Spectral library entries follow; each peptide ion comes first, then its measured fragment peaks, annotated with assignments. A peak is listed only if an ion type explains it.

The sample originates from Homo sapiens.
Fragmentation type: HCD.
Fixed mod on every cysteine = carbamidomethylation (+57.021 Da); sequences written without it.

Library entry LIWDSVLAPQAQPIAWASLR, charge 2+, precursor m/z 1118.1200
159.09 (I=3) = imm. W
282.18 (I=5) = int(LAP)
300.19 (I=3) = int(SVL)
371.13 (I=2) = int(WDS-H2O)
375.23 (I=3) = y3
389.14 (I=3) = int(WDS)
446.27 (I=3) = y4
615.31 (I=3) = b5
632.35 (I=4) = y5
669.36 (I=5) = y12++
696.37 (I=10) = b6-H2O
703.39 (I=3) = y6
714.38 (I=11) = b6
827.47 (I=5) = b7
880.49 (I=4) = b8-H2O
898.50 (I=6) = b8
913.53 (I=14) = y8
1041.59 (I=5) = y9
1112.62 (I=4) = y10
1337.73 (I=100) = y12
1408.77 (I=25) = y13
1521.85 (I=16) = y14
Assignment confidence: confident

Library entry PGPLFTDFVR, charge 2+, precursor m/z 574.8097
120.08 (I=5) = imm. F
127.09 (I=10) = a2
155.08 (I=32) = b2
175.12 (I=12) = y1
183.15 (I=29) = int(PL-CO)
211.14 (I=19) = int(PL)
252.13 (I=12) = b3
268.17 (I=6) = int(GPL)
274.19 (I=4) = y2
337.22 (I=22) = a4
358.21 (I=3) = int(PLF)
365.22 (I=12) = b4
415.23 (I=2) = int(GPLF)
421.26 (I=22) = y3
484.29 (I=7) = a5
488.77 (I=3) = y8-H2O++
497.77 (I=51) = y8++
512.29 (I=8) = b5
526.28 (I=9) = y9++
536.28 (I=11) = y4
565.81 (I=3) = precursor-H2O++
637.33 (I=52) = y5
728.36 (I=4) = b7
766.38 (I=4) = y6-H2O
767.38 (I=2) = y6-NH3
784.40 (I=100) = y6
897.48 (I=31) = y7
994.54 (I=27) = y8
1051.56 (I=52) = y9
Assignment confidence: confident

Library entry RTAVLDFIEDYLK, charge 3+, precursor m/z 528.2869
120.08 (I=51) = imm. F
129.10 (I=2) = y1-H2O
130.09 (I=5) = y1-NH3
136.08 (I=9) = imm. Y
147.11 (I=11) = y1
229.12 (I=9) = int(LD)
235.11 (I=9) = int(DF-CO)
243.13 (I=4) = int(IE)
245.08 (I=5) = int(ED)
260.20 (I=9) = y2
263.10 (I=2) = int(DF)
329.19 (I=7) = b3
358.16 (I=6) = int(IED)
400.27 (I=12) = a4
408.14 (I=9) = int(EDY)
423.26 (I=11) = y3
428.26 (I=58) = b4
513.35 (I=7) = a5
521.23 (I=7) = int(IEDY)
538.29 (I=15) = y4
541.35 (I=18) = b5
649.32 (I=9) = y5-H2O
656.37 (I=100) = b6
667.33 (I=68) = y5
775.44 (I=2) = a7
780.41 (I=35) = y6
785.43 (I=2) = b7-H2O
803.44 (I=45) = b7
927.48 (I=15) = y7
1042.51 (I=12) = y8
Assignment confidence: confident

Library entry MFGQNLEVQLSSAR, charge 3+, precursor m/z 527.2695
120.08 (I=19) = imm. F
158.09 (I=8) = y1-NH3
175.12 (I=27) = y1
183.11 (I=11) = int(LS-H2O)
201.12 (I=5) = int(LS)
228.14 (I=18) = int(NL)
229.13 (I=7) = y2-NH3
246.16 (I=8) = y2
251.12 (I=21) = a2
279.12 (I=10) = b2
316.16 (I=6) = y3-NH3
322.18 (I=14) = y6-H2O++
333.16 (I=7) = int(FGQ)
333.19 (I=19) = y3
420.22 (I=100) = y4
533.31 (I=98) = y5
561.21 (I=9) = b5-NH3
578.24 (I=19) = b5
643.35 (I=9) = y6-H2O
644.34 (I=25) = y6-NH3
661.36 (I=56) = y6
674.30 (I=10) = b6-NH3
691.33 (I=9) = b6
760.43 (I=35) = y7
802.36 (I=6) = b7-H2O
803.35 (I=12) = b7-NH3
820.37 (I=10) = b7
889.47 (I=11) = y8
Assignment confidence: confident

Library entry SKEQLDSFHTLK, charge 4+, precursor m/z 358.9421
110.07 (I=7) = imm. H
120.08 (I=11) = imm. F
129.10 (I=35) = y1-H2O
130.09 (I=10) = y1-NH3
147.11 (I=17) = y1
175.07 (I=10) = int(DS-CO)
203.07 (I=5) = int(DS)
216.13 (I=14) = b2
249.66 (I=6) = y4++
260.20 (I=5) = y2
323.19 (I=15) = y5++
327.17 (I=9) = b3-H2O
345.18 (I=6) = b3
361.24 (I=15) = y3
366.71 (I=51) = y6++
415.21 (I=31) = y7-H2O++
424.22 (I=100) = y7++
449.24 (I=11) = y11+++
449.58 (I=13) = y11+++ M+1
455.22 (I=9) = b4-H2O
456.21 (I=14) = b4-NH3
473.24 (I=25) = b4
480.29 (I=6) = y4-H2O
480.76 (I=10) = y8++
498.30 (I=24) = y4
536.28 (I=5) = y9-NH3++
645.37 (I=13) = y5
732.40 (I=7) = y6
847.43 (I=6) = y7
Assignment confidence: confident